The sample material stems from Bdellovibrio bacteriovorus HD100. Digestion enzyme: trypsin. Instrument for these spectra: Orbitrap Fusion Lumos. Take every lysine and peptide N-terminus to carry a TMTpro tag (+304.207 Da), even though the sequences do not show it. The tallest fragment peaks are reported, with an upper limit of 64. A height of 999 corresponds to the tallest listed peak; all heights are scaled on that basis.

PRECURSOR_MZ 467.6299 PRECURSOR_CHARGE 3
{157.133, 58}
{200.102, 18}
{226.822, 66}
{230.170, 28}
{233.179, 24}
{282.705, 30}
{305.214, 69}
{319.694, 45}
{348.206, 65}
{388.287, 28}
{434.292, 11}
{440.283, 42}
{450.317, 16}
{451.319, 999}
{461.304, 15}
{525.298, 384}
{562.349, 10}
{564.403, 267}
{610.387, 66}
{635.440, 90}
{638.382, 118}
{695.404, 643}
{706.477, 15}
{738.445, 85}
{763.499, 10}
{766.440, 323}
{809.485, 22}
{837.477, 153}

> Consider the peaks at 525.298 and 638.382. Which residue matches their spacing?
gap=113.084; residue=leucine or isoleucine (L/I); residue mass=113.084

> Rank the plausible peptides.
YGLGAAIK
Certainty: confident, 99%

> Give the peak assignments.
200.102: internal GAA, 282.705: y2²⁺, 305.214: whole tag, 434.292: y1-NH3, 440.283: a1, 451.319: y1, 525.298: b2, 564.403: y2, 610.387: a3, 635.440: y3, 638.382: b3, 695.404: b4, 706.477: y4, 738.445: a5, 763.499: y5, 766.440: b5, 809.485: a6, 837.477: b6

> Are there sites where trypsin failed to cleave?
None were missed.